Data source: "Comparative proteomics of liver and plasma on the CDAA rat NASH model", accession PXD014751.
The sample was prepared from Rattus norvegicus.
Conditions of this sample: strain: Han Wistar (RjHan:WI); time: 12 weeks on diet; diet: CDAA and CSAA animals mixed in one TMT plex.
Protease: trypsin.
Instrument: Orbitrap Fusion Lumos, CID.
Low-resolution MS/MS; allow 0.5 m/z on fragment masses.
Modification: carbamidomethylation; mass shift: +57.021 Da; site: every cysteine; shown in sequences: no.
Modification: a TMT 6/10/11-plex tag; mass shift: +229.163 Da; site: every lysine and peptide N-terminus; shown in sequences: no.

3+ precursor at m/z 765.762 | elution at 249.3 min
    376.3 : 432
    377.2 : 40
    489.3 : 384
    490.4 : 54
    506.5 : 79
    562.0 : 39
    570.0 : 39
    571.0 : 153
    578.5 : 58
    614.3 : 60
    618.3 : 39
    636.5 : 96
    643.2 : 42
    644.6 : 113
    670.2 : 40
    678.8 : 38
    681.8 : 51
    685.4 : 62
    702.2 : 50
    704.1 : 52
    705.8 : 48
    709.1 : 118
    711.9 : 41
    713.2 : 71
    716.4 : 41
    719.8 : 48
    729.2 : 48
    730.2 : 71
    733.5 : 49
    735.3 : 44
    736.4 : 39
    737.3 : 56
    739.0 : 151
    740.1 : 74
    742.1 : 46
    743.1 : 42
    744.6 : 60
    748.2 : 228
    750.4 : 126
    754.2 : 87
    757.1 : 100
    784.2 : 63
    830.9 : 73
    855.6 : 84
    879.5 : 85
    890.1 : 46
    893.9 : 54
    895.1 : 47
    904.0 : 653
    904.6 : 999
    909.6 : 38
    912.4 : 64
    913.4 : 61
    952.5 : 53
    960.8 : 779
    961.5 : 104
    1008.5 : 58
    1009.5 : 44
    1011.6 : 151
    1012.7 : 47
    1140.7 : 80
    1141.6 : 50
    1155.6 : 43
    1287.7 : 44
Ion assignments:
ion	m/z
y1	376.3
y2	489.3
y3	636.5
y4	750.4
y5	879.5
y6	1008.5
y7	1155.6
b6	855.6
b8	1011.6
b9	1140.7
b9++	571.0
b10	1287.7
b10++	644.6
b11++	709.1
b14++	904.0
b15++	960.8
y1 13C	377.2
y2 13C	490.4
y6 13C	1009.5
b8 13C	1012.7
b9 13C	1141.6
Likeliest peptide: WLLAAAGVEFEENFLK (confidence 0.99)
Monoisotopic mass: 2294.2717 Da; Intensity explained: 50%; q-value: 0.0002; Precursor neutral mass: 2294.264 Da; Order not fixed by the main ion series: W1-A6, G7-V8